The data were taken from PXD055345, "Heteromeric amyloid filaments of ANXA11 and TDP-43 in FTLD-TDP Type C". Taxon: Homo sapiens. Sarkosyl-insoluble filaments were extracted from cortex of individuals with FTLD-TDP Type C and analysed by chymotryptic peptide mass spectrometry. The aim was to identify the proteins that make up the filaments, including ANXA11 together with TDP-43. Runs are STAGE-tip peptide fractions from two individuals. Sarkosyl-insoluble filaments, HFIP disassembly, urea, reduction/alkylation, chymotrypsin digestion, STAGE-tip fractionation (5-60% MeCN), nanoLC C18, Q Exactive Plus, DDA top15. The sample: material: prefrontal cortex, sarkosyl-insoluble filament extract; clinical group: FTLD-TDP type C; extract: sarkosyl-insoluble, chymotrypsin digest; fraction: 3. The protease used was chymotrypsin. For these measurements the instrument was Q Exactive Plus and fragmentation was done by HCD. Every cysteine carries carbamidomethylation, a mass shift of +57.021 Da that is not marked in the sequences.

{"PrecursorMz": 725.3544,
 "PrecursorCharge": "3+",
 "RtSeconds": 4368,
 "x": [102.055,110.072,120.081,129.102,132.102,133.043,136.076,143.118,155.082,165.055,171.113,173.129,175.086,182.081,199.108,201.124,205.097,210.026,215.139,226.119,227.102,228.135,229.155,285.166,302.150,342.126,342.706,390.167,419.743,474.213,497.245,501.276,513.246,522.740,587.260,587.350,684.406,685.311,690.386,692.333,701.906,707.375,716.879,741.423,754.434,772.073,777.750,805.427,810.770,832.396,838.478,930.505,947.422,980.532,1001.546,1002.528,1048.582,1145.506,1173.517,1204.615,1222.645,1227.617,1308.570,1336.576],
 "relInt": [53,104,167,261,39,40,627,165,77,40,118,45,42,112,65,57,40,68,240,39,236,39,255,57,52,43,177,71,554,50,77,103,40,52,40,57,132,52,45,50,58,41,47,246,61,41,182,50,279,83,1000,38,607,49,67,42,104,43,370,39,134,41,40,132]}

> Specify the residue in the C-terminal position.
Leucine or isoleucine (L/I)

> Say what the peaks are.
[(132.102, "y1"), (587.350, "y5"), (684.406, "y6"), (342.706, "y6 2+"), (741.423, "y7"), (838.478, "y8"), (419.743, "y8 2+"), (1001.546, "y9"), (501.276, "y9 2+"), (285.166, "b2"), (497.245, "b4"), (832.396, "b7"), (947.422, "b8"), (474.213, "b8 2+"), (522.740, "b9 2+"), (1173.517, "b10"), (587.260, "b10 2+"), (1336.576, "b11"), (215.139, "y2-H2O"), (155.082, "internal PG"), (199.108, "internal PE-CO"), (226.119, "internal QP"), (227.102, "internal PE"), (390.167, "internal PEY"), (102.055, "E immonium"), (120.081, "F immonium"), (136.076, "Y immonium")]

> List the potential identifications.
1. RQPDSTFDPEYPGPPRTTL: confident, 99%

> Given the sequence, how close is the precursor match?
Expected m/z 725.3553; deviation -1.2 ppm.

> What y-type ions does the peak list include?
y1, y5, y6, y7, y8 and y9.

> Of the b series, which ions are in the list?
b2, b4, b7, b8, b9, b10 and b11.